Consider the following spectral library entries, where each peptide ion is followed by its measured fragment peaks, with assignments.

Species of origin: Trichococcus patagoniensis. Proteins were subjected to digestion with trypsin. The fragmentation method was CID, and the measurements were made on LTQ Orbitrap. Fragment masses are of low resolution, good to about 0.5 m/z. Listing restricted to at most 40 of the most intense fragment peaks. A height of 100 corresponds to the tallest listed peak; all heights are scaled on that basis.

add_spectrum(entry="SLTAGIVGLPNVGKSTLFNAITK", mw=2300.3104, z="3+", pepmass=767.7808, mz=[623.9, 642.3, 654.5, 687.2, 693.0, 701.1, 703.2, 714.0, 727.5, 739.2, 745.3, 747.1, 750.3, 751.1, 751.8, 756.8, 758.5, 795.3, 801.8, 804.9, 806.0, 812.2, 812.9, 816.1, 821.6, 830.3, 831.1, 873.3, 878.2, 879.8, 931.1, 936.4, 951.2, 951.9, 964.8, 965.5, 975.9, 1000.3, 1027.3, 1051.0], relInt=[10, 19, 8, 13, 9, 10, 13, 34, 9, 9, 26, 10, 12, 9, 11, 12, 9, 8, 18, 9, 9, 14, 8, 10, 9, 100, 12, 10, 8, 68, 9, 16, 12, 12, 34, 8, 9, 8, 8, 15], annotation=["", "b7", "b14^2+", "", "", "", "", "", "", "", "y14^2+", "", "", "", "", "", "", "", "", "", "", "", "", "", "", "y16^2+", "", "", "", "y17^2+", "", "", "", "", "y19^2+", "", "", "", "", "y21^2+"])
Confidence: near certain